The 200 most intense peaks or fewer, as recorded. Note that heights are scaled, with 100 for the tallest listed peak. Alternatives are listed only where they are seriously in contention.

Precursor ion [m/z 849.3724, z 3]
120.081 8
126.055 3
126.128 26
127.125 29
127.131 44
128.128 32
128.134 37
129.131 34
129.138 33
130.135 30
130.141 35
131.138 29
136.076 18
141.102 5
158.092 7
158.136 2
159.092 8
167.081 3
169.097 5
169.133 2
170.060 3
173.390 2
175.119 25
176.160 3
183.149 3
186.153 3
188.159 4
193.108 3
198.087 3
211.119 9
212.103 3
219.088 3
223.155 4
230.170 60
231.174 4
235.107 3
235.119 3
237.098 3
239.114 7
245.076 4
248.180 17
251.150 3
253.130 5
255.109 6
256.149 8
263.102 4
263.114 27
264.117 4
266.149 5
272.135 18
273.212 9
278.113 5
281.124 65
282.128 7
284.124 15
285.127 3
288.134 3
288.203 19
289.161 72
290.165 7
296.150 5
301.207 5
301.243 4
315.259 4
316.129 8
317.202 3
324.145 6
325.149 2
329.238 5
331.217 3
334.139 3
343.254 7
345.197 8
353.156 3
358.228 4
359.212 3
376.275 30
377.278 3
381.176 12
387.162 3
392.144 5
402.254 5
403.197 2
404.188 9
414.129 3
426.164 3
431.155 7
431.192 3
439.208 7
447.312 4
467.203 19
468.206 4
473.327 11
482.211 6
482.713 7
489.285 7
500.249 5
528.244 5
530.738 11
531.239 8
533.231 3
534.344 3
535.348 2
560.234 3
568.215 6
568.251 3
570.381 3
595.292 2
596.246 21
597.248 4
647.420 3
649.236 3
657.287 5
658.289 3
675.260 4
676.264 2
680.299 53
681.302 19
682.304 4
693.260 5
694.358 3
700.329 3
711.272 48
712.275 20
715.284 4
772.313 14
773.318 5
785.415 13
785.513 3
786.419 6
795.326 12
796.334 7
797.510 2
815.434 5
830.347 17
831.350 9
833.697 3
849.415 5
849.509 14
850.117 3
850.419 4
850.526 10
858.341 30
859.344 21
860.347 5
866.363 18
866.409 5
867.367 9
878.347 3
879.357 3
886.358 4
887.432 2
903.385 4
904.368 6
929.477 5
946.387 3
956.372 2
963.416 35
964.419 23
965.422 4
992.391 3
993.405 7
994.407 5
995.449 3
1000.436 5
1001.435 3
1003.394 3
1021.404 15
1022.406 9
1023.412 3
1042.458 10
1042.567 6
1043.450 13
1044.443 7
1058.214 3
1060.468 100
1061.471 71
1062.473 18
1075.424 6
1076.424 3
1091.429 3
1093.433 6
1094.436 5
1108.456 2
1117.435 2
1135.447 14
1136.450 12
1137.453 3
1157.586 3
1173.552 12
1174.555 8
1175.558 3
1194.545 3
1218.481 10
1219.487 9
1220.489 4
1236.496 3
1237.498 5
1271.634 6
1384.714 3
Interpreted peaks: 120.08: imm F; 126.13: reporter ion; 127.13: reporter ion; 127.13: reporter ion; 128.13: reporter ion; 128.13: reporter ion; 129.13: reporter ion; 129.14: reporter ion; 130.14: reporter ion; 130.14: reporter ion; 131.14: reporter ion; 136.08: imm Y; 141.10: internal PA-CO; 158.09: y1-NH3+; 159.09: imm W; 169.10: internal PA; 175.12: y1+; 211.12: internal TH-CO; 223.16: internal HL-CO; 235.11: internal DF-CO; 239.11: internal TH; 245.08: internal ED; 251.15: internal HL; 253.13: a2+; 263.10: internal DF; 263.11: b2-H2O+; 264.12: b2-H2O+ iso1; 266.15: internal PPA; 272.14: y2-NH3+; 278.11: internal YN; 281.12: b2+; 282.13: b2+ iso1; 284.12: internal PAD; 285.13: internal PAD iso1; 288.13: internal WE-CO; 289.16: y2+; 290.17: y2+ iso1; 296.15: internal HW-CO; 316.13: internal WE; 324.15: internal HW; 325.15: internal HW iso1; 334.14: internal ADF; 353.16: internal NTH; 381.18: internal PPAD; 387.16: y3-NH3+; 392.14: internal EDF; 404.19: y3+; 426.16: internal DFY; 431.16: internal WED; 431.19: internal PADF; 439.21: a3+; 467.20: b3+; 468.21: b3+ iso1; 482.21: y8++; 482.71: y8++ iso1; 528.24: internal PPADF; 530.74: y9++; 531.24: y9++ iso1; 533.23: y4+; 560.23: internal PADFE; 568.22: internal HWED; 568.25: a4+; 596.25: b4+; 597.25: b4+ iso1; 657.29: internal PPADFE; 658.29: internal PPADFE iso1; 675.26: internal PADFED; 676.26: internal PADFED iso1; 680.30: y5+; 681.30: y5+ iso1; 682.30: y5+ iso2; 693.26: b5-H2O+; 711.27: b5+; 712.28: b5+ iso1; 795.33: y6+; 796.33: y6+ iso1; 830.35: a6+; 831.35: a6+ iso1; 858.34: b6+; 859.34: b6+ iso1; 860.35: b6+ iso2; 866.36: y7+; 867.37: y7+ iso1; 946.39: y8-NH3+; 963.42: y8+; 964.42: y8+ iso1; 965.42: y8+ iso2; 993.41: a7+; 994.41: a7+ iso1; 1003.39: b7-H2O+; 1021.40: b7+; 1022.41: b7+ iso1; 1023.41: b7+ iso2; 1042.46: y9-H2O+; 1043.45: y9-NH3+; 1060.47: y9+; 1061.47: y9+ iso1; 1062.47: y9+ iso2; 1117.44: b8-H2O+; 1135.45: b8+; 1136.45: b8+ iso1; 1137.45: b8+ iso2; 1173.55: y10+; 1174.56: y10+ iso1; 1175.56: y10+ iso2; 1218.48: b9-H2O+; 1219.49: b9-H2O+ iso1; 1220.49: b9-H2O+ iso2; 1236.50: b9+; 1237.50: b9+ iso1
Suggested sequence: [Acetyl]-THWEDFYNTHLPPADFEDNR - 99%
Mods: acetylation on the N-terminus
Chemical formula: C115H152N30O37
Error: +0.7 ppm
Cleavages seen: 18 of 19
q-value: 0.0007
Protein: Phosphopantothenoylcysteine synthetase, isoform C (Ppcs, E2QD26)
Location: 2-21
Neutral mass: 2545.095 Da

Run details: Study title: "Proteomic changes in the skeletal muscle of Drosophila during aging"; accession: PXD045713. Origin (species): Drosophila melanogaster. Experimental condition: run type: fraction series; strain: w1118; material: thorax (skeletal muscle), male; mixed conditions: age 1 week and 8 weeks; fraction: 7. Proteins were proteolysed with trypsin. Measured on Orbitrap Fusion (HCD).